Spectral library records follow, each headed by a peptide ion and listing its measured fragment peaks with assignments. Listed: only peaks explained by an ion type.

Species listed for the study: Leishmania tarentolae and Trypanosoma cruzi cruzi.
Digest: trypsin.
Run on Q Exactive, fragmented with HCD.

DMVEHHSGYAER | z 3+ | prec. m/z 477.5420
mz[102.055]=6 (immonium E);
mz[104.053]=21 (immonium M);
mz[110.072]=88 (immonium H);
mz[136.077]=6 (immonium Y);
mz[175.119]=30 (y1+);
mz[219.080]=100 (a2+);
mz[247.075]=38 (b2+);
mz[249.098]=13 (int(EH-H2O));
mz[267.109]=19 (int(EH));
mz[275.126]=16 (int(HH));
mz[366.177]=18 (int(VEH));
mz[375.198]=10 (y3+);
mz[538.264]=6 (y4+);
mz[595.282]=18 (y5+);
mz[682.315]=44 (y6+);
mz[819.376]=50 (y7+)
Estimated confidence: very high

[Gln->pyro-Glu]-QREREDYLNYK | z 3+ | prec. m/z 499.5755
mz[129.102]=53 (y1-H2O+);
mz[130.086]=35 (y1-NH3+);
mz[136.076]=100 (immonium Y);
mz[147.113]=34 (y1+);
mz[268.140]=4 (b2+);
mz[277.146]=4 (b4++);
mz[292.164]=2 (y2-H2O+);
mz[293.148]=2 (y2-NH3+);
mz[310.175]=16 (y2+);
mz[391.195]=4 (int(YLN));
mz[399.180]=38 (b6++);
mz[407.193]=4 (y3-NH3+);
mz[424.218]=6 (y3+);
mz[480.711]=14 (b7++);
mz[493.899]=4 (precursor-NH3+++);
mz[537.249]=15 (b8++);
mz[594.275]=53 (b9++);
mz[675.807]=3 (b10++);
mz[700.359]=5 (y5+);
mz[780.326]=10 (b6-NH3+);
mz[943.383]=6 (b7-NH3+);
mz[1056.470]=3 (b8-NH3+);
mz[1187.540]=4 (b9+)
Estimated confidence: very high

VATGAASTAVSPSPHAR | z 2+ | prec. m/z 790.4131
mz[143.118]=11 (a2+);
mz[159.077]=9 (int(TG));
mz[171.113]=28 (b2+);
mz[173.092]=4 (int(AT));
mz[175.119]=12 (y1+);
mz[200.103]=4 (int(GAA));
mz[212.103]=9 (int(ATG-H2O));
mz[230.114]=24 (int(ATG));
mz[246.157]=7 (y2+);
mz[272.162]=9 (b3+);
mz[301.151]=34 (int(ATGA));
mz[311.172]=12 (b4-H2O+);
mz[329.181]=9 (b4+);
mz[355.199]=8 (int(AVSP));
mz[372.227]=7 (a5+);
mz[382.210]=18 (b5-H2O+);
mz[400.220]=18 (b5+);
mz[443.263]=9 (a6+);
mz[453.250]=14 (b6-H2O+);
mz[471.261]=10 (b6+);
mz[480.268]=19 (y4+);
mz[540.275]=8 (b7-H2O+);
mz[558.291]=5 (b7+);
mz[567.301]=4 (y5+);
mz[641.330]=8 (b8-H2O+);
mz[659.335]=5 (b8+);
mz[664.354]=66 (y6+);
mz[694.353]=8 (b16-H2O++);
mz[712.360]=11 (b9-H2O+);
mz[730.377]=6 (b9+);
mz[751.385]=100 (y7+);
mz[829.445]=4 (b10+);
mz[850.454]=63 (y8+);
mz[921.490]=52 (y9+);
mz[1022.539]=46 (y10+);
mz[1091.565]=4 (y11-H2O+);
mz[1109.572]=79 (y11+);
mz[1180.605]=48 (y12+);
mz[1251.654]=10 (y13+);
mz[1308.662]=14 (y14+);
mz[1409.723]=5 (y15+)
Estimated confidence: very high

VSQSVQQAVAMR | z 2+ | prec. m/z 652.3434
mz[101.071]=70 (immonium Q);
mz[159.113]=16 (a2+);
mz[169.097]=7 (b2-H2O+);
mz[175.119]=27 (y1+);
mz[187.108]=17 (b2+);
mz[188.103]=5 (int(SQ-CO));
mz[198.087]=11 (int(SQ-H2O));
mz[216.098]=29 (int(SQ));
mz[228.134]=4 (int(VQ));
mz[285.119]=14 (int(SQS-H2O));
mz[297.156]=23 (b3-H2O+);
mz[303.129]=8 (int(SQS));
mz[306.160]=11 (y2+);
mz[315.166]=13 (b3+);
mz[356.192]=6 (int(VQQ));
mz[377.196]=43 (y3+);
mz[384.188]=33 (b4-H2O+);
mz[402.198]=16 (b4+);
mz[476.265]=25 (y4+);
mz[483.256]=9 (b5-H2O+);
mz[547.302]=36 (y5+);
mz[550.287]=12 (y10-H2O++);
mz[658.334]=5 (y6-NH3+);
mz[675.360]=41 (y6+);
mz[786.394]=12 (y7-NH3+);
mz[803.419]=100 (y7+);
mz[902.487]=41 (y8+);
mz[971.504]=4 (y9-H2O+);
mz[972.501]=6 (y9-NH3+);
mz[989.520]=78 (y9+);
mz[1100.547]=6 (y10-NH3+);
mz[1117.579]=13 (y10+);
mz[1204.608]=7 (y11+)
Estimated confidence: very high